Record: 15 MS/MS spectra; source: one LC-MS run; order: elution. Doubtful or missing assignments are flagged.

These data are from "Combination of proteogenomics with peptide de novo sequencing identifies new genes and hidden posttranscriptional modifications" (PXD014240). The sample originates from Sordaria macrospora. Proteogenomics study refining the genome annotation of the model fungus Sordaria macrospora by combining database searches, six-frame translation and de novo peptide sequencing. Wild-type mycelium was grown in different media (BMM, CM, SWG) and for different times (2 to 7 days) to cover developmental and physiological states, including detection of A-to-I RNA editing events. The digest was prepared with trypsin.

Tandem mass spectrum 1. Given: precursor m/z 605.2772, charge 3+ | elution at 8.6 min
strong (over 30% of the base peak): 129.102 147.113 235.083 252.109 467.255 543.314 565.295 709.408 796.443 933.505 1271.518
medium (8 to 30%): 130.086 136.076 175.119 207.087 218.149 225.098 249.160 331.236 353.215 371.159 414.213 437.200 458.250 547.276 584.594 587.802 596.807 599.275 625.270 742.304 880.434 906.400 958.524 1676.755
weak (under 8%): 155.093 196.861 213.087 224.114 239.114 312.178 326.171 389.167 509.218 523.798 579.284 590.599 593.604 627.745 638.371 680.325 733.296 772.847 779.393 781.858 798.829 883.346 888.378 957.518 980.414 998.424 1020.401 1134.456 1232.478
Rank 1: HNHTYGSHTVDPDLAK with a sodium ion in place of a proton (+21.982 Da); the site is not settled
P(correct): 90%
Protein match: Alpha-1,4 glucan phosphorylase (SMACR_09126, A0A8S8ZGG3)
Taxon: Sordaria macrospora
Fragment annotation: 147.113: y1 | 218.149: y2 | 331.236: y3 | 565.295: y5 | 680.325: y6 | 779.393: y7 | 880.434: y8 | 781.858: y14(2+) | 1676.755: y15 | 252.109: b2 | 389.167: b3 | 625.270: b11(2+) | 742.304: b13(2+) | 798.829: b14(2+) | 129.102: y1-H2O | 130.086: y1-NH3 | 547.276: y5-H2O | 772.847: y14-H2O(2+) | 235.083: b2-NH3 | 371.159: b3-H2O | 509.218: b9-H2O(2+) | 733.296: b13-H2O(2+) | 224.114: a2 | 599.275: precursor-H2O(3+) | 207.087: internal SH-H2O | 213.087: internal DP | 225.098: internal SH | 239.114: internal HT | 136.076: imm Y

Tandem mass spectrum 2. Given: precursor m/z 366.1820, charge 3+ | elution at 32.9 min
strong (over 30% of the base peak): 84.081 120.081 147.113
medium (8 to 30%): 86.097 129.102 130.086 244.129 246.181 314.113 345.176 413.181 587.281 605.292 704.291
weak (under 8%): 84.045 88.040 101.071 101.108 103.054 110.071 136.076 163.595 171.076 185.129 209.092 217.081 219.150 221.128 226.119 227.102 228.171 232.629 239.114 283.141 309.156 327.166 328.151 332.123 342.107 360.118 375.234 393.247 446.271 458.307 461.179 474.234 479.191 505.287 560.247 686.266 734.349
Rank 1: KDTFD[-18.0106]DFVK
P(correct): 50%
Close rivals: KDTFDD[-18.0106]FVK, probability 40%
The peaks do not settle the modification site.
Protein match: Protein disulfide-isomerase (SMACR_00384, A0A8S8ZR77)
Taxon: Sordaria macrospora
Fragment annotation for the first candidate: 147.113: y1 | 246.181: y2 | 393.247: y3 | 605.292: y5 | 244.129: b2 | 345.176: b3 | 704.291: b6 | 129.102: y1-H2O | 130.086: y1-NH3 | 228.171: y2-H2O | 587.281: y5-H2O | 734.349: y6-H2O | 226.119: b2-H2O | 227.102: b2-NH3 | 327.166: b3-H2O | 328.151: b3-NH3 | 474.234: b4-H2O | 101.108: a1 | 217.081: internal DT | 360.118: internal FD[-18.0106]D | 84.081: imm K-NH3 | 88.040: imm D | 120.081: imm F

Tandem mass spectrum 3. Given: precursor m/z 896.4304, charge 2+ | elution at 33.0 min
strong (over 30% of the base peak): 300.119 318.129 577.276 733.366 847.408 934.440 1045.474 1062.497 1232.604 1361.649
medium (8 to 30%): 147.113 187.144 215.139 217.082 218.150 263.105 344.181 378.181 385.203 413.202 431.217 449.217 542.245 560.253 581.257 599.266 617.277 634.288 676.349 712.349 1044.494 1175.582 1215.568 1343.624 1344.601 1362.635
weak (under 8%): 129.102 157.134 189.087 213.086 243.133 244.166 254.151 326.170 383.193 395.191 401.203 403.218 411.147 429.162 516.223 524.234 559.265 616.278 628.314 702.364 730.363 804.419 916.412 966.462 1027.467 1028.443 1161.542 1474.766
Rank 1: SETIEGIQSNGVQAC[+57.0215]AK
P(correct): 99%
PTMs: carbamidomethylation on C15
Share of listed intensity explained: 85%
Protein match: Beta-glucosidase cel3A (SMACR_05638, A0A8S8ZIP8)
Taxon: Sordaria macrospora
Peptide ends: one end was not made by the enzyme
Fragment annotation: 147.113: y1 | 218.150: y2 | 378.181: y3 | 449.217: y4 | 577.276: y5 | 676.349: y6 | 733.366: y7 | 847.408: y8 | 934.440: y9 | 1062.497: y10 | 1175.582: y11 | 1232.604: y12 | 1361.649: y13 | 217.082: b2 | 318.129: b3 | 431.217: b4 | 560.253: b5 | 617.277: b6 | 730.363: b7 | 129.102: y1-H2O | 1044.494: y10-H2O | 1045.474: y10-NH3 | 300.119: b3-H2O | 413.202: b4-H2O | 542.245: b5-H2O | 599.266: b6-H2O | 712.349: b7-H2O | 189.087: a2 | 403.218: a4 | 702.364: a7 | 187.144: internal TI-CO | 215.139: internal TI | 243.133: internal IE | 326.170: internal ETI-H2O | 344.181: internal ETI | 401.203: internal TIEG

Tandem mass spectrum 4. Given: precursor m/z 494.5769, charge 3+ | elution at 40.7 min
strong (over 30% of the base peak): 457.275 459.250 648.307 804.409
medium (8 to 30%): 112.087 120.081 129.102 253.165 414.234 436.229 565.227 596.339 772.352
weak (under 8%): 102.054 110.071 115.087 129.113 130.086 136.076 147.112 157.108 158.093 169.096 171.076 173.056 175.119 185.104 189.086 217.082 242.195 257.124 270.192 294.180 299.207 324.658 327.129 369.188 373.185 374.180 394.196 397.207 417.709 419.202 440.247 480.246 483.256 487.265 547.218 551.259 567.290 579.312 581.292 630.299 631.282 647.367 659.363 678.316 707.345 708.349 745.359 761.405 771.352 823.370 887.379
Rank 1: KGLDC[+47.9847]LRPDNFR
P(correct): 90%
PTMs: trioxidation on C5
Share of listed intensity explained: 62%
Protein match: Uncharacterized protein (SMACR_12071, A0A8S8ZY69)
Taxon: Sordaria macrospora
Fragment annotation: 175.119: y1 | 436.229: y3 | 551.259: y4 | 648.307: y5 | 324.658: y5(2+) | 804.409: y6 | 459.250: y7(2+) | 299.207: b3 | 414.234: b4 | 565.227: b5 | 678.316: b6 | 417.709: b7(2+) | 157.108: y1-H2O | 158.093: y1-NH3 | 419.202: y3-NH3 | 630.299: y5-H2O | 631.282: y5-NH3 | 394.196: y6-NH3(2+) | 169.096: b2-NH3 | 397.207: b4-NH3 | 547.218: b5-H2O | 242.195: internal LR-CO | 270.192: internal LR | 327.129: internal PDN | 369.188: internal RPD | 112.087: imm R-NH3 | 120.081: imm F | 129.113: imm R

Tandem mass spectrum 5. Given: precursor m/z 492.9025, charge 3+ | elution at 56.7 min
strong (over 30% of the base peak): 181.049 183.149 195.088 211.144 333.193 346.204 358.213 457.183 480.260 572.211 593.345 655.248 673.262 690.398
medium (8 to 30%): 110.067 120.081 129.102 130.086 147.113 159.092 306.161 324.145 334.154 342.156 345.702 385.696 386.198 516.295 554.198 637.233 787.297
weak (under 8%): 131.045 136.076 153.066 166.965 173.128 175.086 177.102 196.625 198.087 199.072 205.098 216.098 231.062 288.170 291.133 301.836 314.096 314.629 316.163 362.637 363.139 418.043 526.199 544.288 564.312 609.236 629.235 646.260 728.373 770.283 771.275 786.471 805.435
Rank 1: HGFN[+0.9840]DTNPIFWK
P(correct): 99%
PTMs: deamidation on N4
Share of listed intensity explained: 77%
Protein match: Proteasome subunit beta (SMACR_02780, A0A8S8ZVE2)
Taxon: Sordaria macrospora
Fragment annotation: 147.113: y1 | 333.193: y2 | 480.260: y3 | 593.345: y4 | 690.398: y5 | 345.702: y5(2+) | 195.088: b2 | 342.156: b3 | 457.183: b4 | 572.211: b5 | 673.262: b6 | 787.297: b7 | 129.102: y1-H2O | 130.086: y1-NH3 | 316.163: y2-NH3 | 324.145: b3-H2O | 554.198: b5-H2O | 655.248: b6-H2O | 177.102: internal GF-CO | 183.149: internal PI-CO | 198.087: internal TN-H2O | 205.098: internal GF | 211.144: internal PI | 216.098: internal TN | 231.062: internal N[+0.9840]D | 306.161: internal FW-CO | 334.154: internal FW | 358.213: internal PIF | 544.288: internal PIFW | 120.081: imm F | 159.092: imm W

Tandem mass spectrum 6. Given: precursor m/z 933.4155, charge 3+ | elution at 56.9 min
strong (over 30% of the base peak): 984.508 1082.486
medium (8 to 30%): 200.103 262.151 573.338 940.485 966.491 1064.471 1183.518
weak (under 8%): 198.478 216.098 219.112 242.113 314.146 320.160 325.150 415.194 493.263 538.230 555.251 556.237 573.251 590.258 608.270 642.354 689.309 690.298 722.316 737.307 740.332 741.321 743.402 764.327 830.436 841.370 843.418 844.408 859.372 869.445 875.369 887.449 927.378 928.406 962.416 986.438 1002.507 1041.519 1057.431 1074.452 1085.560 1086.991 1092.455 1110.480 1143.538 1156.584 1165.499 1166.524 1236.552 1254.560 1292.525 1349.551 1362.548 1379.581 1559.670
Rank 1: AQNTGTSTNSFGSGSFATPGSTS[+79.9663]PTISR
P(correct): 98%
PTMs: phosphorylation on S23
Share of listed intensity explained: 77%
Protein match: EDE1 protein (SMACR_08160, A0A8S8ZCT8)
Taxon: Sordaria macrospora
Fragment annotation: 262.151: y2 | 573.338: y5 | 740.332: y6 | 841.370: y7 | 928.406: y8 | 1082.486: y10 | 1183.518: y11 | 1254.560: y12 | 200.103: b2 | 314.146: b3 | 415.194: b4 | 573.251: b6 | 875.369: b9 | 962.416: b10 | 1166.524: b12 | 642.354: y6-H3PO4 | 722.316: y6-H2O | 743.402: y7-H3PO4 | 830.436: y8-H3PO4 | 887.449: y9-H3PO4 | 984.508: y10-H3PO4 | 1064.471: y10-H2O | 1085.560: y11-H3PO4 | 1156.584: y12-H3PO4 | 1236.552: y12-H2O | 1143.538: y24-H3PO4(2+) | 555.251: b6-H2O | 556.237: b6-NH3 | 1092.455: b11-NH3 | 1292.525: b14-H2O | 1379.581: b15-H2O | 216.098: internal NT | 219.112: internal FA | 242.113: internal PGS | 320.160: internal FAT

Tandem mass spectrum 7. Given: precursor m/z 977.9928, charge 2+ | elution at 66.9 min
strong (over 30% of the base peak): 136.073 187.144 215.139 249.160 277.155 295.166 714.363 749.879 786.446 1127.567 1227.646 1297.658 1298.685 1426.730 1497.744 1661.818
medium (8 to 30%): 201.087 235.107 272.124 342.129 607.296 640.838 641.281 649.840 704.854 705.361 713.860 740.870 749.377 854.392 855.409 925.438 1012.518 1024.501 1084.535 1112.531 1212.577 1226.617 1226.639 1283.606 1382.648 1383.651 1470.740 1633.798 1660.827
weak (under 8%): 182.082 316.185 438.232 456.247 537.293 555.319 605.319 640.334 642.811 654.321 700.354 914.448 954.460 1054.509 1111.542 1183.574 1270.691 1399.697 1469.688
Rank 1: TLTGTVGRPEDVAEAYLY
P(correct): 99%
PTMs: none
Share of listed intensity explained: 53%
Protein match: Uncharacterized protein (SMACR_03553, A0A8S9A2I8)
Taxon: Sordaria macrospora
Peptide ends: one end was not made by the enzyme
Fragment annotation: 182.082: y1 | 295.166: y2 | 1382.648: y12 | 215.139: b2 | 316.185: b3 | 786.446: b8 | 1127.567: b11 | 1226.639: b12 | 1297.658: b13 | 1426.730: b14 | 713.860: b14(2+) | 1497.744: b15 | 749.377: b15(2+) | 1660.827: b16 | 277.155: y2-H2O | 925.438: y8-H2O | 654.321: y11-H2O(2+) | 456.247: b5-H2O | 555.319: b6-H2O | 605.319: b12-NH3(2+) | 640.334: b13-H2O(2+) | 640.838: b13-NH3(2+) | 704.854: b14-H2O(2+) | 705.361: b14-NH3(2+) | 740.870: b15-NH3(2+) | 187.144: a2 | 201.087: internal AE | 235.107: internal AY | 272.124: internal AEA | 342.129: internal PED | 641.281: internal PEDVAE | 1383.651: y12 M+1

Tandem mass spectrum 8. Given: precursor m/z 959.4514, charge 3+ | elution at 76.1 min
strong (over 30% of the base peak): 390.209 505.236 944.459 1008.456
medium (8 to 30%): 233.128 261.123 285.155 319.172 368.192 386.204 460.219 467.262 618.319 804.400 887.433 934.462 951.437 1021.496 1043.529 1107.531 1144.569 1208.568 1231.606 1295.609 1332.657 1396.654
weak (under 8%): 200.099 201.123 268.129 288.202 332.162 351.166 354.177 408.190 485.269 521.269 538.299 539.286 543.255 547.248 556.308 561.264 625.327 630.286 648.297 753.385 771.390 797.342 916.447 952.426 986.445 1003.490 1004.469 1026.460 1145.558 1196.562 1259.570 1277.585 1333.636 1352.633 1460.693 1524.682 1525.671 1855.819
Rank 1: no reliable match

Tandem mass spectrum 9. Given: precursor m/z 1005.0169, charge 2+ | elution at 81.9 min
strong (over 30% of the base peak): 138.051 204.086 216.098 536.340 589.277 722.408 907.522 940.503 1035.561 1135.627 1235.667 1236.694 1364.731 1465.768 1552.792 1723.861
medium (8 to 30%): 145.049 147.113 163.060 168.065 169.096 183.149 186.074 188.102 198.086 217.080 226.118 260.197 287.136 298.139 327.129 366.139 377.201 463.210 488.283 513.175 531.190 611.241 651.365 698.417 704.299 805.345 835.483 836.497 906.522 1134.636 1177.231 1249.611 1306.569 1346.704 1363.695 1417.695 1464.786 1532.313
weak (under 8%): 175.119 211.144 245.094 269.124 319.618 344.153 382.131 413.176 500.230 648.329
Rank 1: NTAGNSTQTVEALADYLIK
P(correct): 99%
PTMs: none
Share of listed intensity explained: 30%
Protein match: Profilin (SMACR_00958, A0A8S8ZRR2)
Taxon: Sordaria macrospora
Peptide ends: one end was not made by the enzyme
Fragment annotation: 147.113: y1 | 260.197: y2 | 536.340: y4 | 651.365: y5 | 722.408: y6 | 835.483: y7 | 906.522: y8 | 1035.561: y9 | 1134.636: y10 | 1235.667: y11 | 1464.786: y13 | 216.098: b2 | 287.136: b3 | 344.153: b4 | 1346.704: y12-NH3 | 198.086: b2-H2O | 269.124: b3-H2O | 327.129: b4-NH3 | 188.102: a2

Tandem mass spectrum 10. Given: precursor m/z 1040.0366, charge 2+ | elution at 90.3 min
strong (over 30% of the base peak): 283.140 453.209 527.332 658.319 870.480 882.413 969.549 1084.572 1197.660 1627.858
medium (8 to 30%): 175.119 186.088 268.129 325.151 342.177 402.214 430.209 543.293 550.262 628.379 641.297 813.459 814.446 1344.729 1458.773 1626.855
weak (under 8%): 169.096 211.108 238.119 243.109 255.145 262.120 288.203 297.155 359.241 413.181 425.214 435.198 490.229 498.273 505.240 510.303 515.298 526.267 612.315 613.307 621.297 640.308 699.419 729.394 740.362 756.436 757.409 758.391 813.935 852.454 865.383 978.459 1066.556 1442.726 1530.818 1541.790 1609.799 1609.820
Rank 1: LN[-17.0265]GGQPANFLDVGGGATPAAIR
P(correct): 70%
Close rivals: another sequence or form, probability 30%
Fragment annotation: 175.119: y1 | 288.203: y2 | 359.241: y3 | 527.332: y5 | 628.379: y6 | 699.419: y7 | 756.436: y8 | 813.459: y9 | 870.480: y10 | 969.549: y11 | 1084.572: y12 | 1197.660: y13 | 1344.729: y14 | 1458.773: y15 | 1626.855: y17 | 813.935: y17(2+) | 211.108: b2 | 268.129: b3 | 325.151: b4 | 453.209: b5 | 550.262: b6 | 621.297: b7 | 882.413: b9 | 510.303: y5-NH3 | 1066.556: y12-H2O | 435.198: b5-H2O | 865.383: b9-NH3 | 297.155: a4 | 425.214: a5 | 169.096: internal PA | 186.088: internal GQ | 243.109: internal GGQ | 262.120: internal NF | 283.140: internal GQP | 430.209: internal PANF | 490.229: internal NFLD | 543.293: internal PANFL | 658.319: internal PANFLD | 1627.858: y17 M+1

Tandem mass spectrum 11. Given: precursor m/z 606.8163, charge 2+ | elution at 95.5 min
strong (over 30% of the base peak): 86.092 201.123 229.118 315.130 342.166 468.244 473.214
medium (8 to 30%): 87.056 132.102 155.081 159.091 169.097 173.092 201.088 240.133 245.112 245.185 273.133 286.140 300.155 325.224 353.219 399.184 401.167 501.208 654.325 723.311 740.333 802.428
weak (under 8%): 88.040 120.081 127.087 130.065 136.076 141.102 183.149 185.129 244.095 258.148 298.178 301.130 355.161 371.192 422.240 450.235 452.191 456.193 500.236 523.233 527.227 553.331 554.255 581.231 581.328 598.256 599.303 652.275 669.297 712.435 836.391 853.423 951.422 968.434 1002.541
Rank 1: AENWPAAIDIL
P(correct): 99%
PTMs: none
Share of listed intensity explained: 52%
Protein match: DUF410 domain protein (SMACR_07550, A0A8S8ZUD2)
Taxon: Sordaria macrospora
Peptide ends: one end was not made by the enzyme
Fragment annotation: 132.102: y1 | 245.185: y2 | 201.088: b2 | 315.130: b3 | 501.208: b4 | 598.256: b5 | 669.297: b6 | 740.333: b7 | 853.423: b8 | 968.434: b9 | 581.231: b5-NH3 | 652.275: b6-NH3 | 723.311: b7-NH3 | 836.391: b8-NH3 | 951.422: b9-NH3 | 173.092: a2 | 473.214: a4 | 240.133: internal PAA | 300.155: internal AID | 353.219: internal PAAI | 371.192: internal AAID | 468.244: internal PAAID | 527.227: internal ENWP | 581.328: internal PAAIDI | 87.056: imm N | 88.040: imm D | 159.091: imm W

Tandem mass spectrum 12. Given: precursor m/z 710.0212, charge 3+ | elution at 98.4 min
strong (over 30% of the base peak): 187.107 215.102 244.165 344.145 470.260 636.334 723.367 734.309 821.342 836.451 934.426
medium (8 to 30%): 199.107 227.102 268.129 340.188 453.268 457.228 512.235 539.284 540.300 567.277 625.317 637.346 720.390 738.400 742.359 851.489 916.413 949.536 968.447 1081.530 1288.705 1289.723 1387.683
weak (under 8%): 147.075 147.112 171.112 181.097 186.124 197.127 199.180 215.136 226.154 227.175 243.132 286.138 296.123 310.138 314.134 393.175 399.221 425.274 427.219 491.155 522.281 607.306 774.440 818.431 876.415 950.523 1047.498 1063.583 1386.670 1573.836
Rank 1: DVELPTSPELILSPS[+79.9663]PEPK
P(correct): 99%
PTMs: phosphorylation on S15
Share of listed intensity explained: 81%
Protein match: WW domain-containing protein (SMACR_12886, A0A8S8ZYV8)
Taxon: Sordaria macrospora
Fragment annotation: 147.112: y1 | 244.165: y2 | 187.107: y3(2+) | 470.260: y4 | 734.309: y6 | 821.342: y7 | 934.426: y8 | 215.102: b2 | 344.145: b3 | 457.228: b4 | 742.359: b7 | 968.447: b9 | 1081.530: b10 | 226.154: y2-H2O | 539.284: y5-H3PO4 | 636.334: y6-H3PO4 | 723.367: y7-H3PO4 | 836.451: y8-H3PO4 | 916.413: y8-H2O | 949.536: y9-H3PO4 | 1288.705: y12-H3PO4 | 1573.836: y15-H3PO4 | 171.112: internal PT-CO | 181.097: internal PT-H2O | 199.107: internal PT | 199.180: internal LI-CO | 227.102: internal PE | 227.175: internal LI | 243.132: internal EL | 268.129: internal PTS-H2O | 286.138: internal PTS | 296.123: internal SPE-H2O | 314.134: internal SPE | 340.188: internal ELP | 399.221: internal LPTS | 427.219: internal SPEL | 453.268: internal PELI | 491.155: internal PS[+79.9663]PE | 512.235: internal PTSPE | 625.317: internal PTSPEL

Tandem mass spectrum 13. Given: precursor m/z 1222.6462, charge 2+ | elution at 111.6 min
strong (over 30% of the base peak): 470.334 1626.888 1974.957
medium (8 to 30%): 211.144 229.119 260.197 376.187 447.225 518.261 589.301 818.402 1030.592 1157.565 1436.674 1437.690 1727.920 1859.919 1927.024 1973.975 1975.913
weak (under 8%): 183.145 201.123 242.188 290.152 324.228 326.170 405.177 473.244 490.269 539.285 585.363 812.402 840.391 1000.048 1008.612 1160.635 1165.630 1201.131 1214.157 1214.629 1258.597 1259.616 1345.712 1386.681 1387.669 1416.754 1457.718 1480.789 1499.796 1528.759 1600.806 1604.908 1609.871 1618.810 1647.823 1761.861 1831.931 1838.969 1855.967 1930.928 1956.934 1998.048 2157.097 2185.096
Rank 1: DIFAAAQTPIAWEPINVDPILK with a sodium ion in place of a proton (+21.982 Da); the site is not settled
P(correct): 90%
Protein match: Isocitrate dehydrogenase [NAD] subunit 2, mitochondrial (SMACR_00855, A0A8S9A8N9)
Taxon: Sordaria macrospora
Fragment annotation: 260.197: y2 | 470.334: y4 | 585.363: y5 | 1008.612: y9 | 1345.712: y11 | 1416.754: y12 | 1626.888: y14 | 1727.920: y15 | 1855.967: y16 | 1927.024: y17 | 1998.048: y18 | 229.119: b2 | 376.187: b3 | 447.225: b4 | 518.261: b5 | 589.301: b6 | 818.402: b8 | 1436.674: b13 | 1859.919: b17 | 1974.957: b18 | 2185.096: b20 | 242.188: y2-H2O | 1609.871: y14-NH3 | 1838.969: y16-NH3 | 1956.934: b18-H2O | 201.123: a2 | 490.269: a5 | 1831.931: a17 | 2157.097: a20 | 211.144: internal PI | 290.152: internal FAA | 324.228: internal PIL | 326.170: internal DPI | 539.285: internal PINVD

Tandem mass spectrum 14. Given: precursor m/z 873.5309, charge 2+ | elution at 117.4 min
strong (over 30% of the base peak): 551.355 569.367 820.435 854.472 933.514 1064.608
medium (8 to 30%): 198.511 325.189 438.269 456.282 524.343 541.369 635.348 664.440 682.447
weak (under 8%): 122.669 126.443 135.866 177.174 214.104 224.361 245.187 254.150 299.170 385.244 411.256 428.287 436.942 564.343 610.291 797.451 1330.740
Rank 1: LAGTLLIPIGPGGGVGQIL
P(correct): 90%
PTMs: none
Share of listed intensity explained: 68%
Protein match: FAD/NAD(P)-binding domain-containing protein (SMACR_08620, A0A8S8ZHC3)
Taxon: Sordaria macrospora
Peptide ends: one end was not made by the enzyme
Fragment annotation: 245.187: y2 | 797.451: y9 | 854.472: y10 | 1064.608: y12 | 456.282: b5 | 569.367: b6 | 682.447: b7 | 325.189: b4-H2O | 438.269: b5-H2O | 551.355: b6-H2O | 664.440: b7-H2O | 428.287: a5 | 541.369: a6 | 299.170: internal GQI | 385.244: internal GTLL

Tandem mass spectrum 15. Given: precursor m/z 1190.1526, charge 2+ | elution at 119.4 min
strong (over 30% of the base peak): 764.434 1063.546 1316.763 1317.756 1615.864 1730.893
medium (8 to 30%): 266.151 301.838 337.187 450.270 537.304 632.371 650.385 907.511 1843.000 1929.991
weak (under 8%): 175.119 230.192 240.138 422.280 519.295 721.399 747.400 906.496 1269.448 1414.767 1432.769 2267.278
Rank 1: PPAALSLNPSDPISLALLSAFER
P(correct): 90%
PTMs: none
Share of listed intensity explained: 82%
Protein match: Cystathionine beta-synthase (SMACR_05178, A0A8S8ZNP7)
Taxon: Sordaria macrospora
Peptide ends: one end was not made by the enzyme
Fragment annotation: 175.119: y1 | 906.496: y8 | 1316.763: y12 | 1615.864: y15 | 1843.000: y17 | 1929.991: y18 | 266.151: b3 | 337.187: b4 | 450.270: b5 | 537.304: b6 | 650.385: b7 | 764.434: b8 | 1063.546: b11 | 1414.767: y13-NH3 | 519.295: b6-H2O | 632.371: b7-H2O | 747.400: b8-NH3 | 1317.756: y12 M+1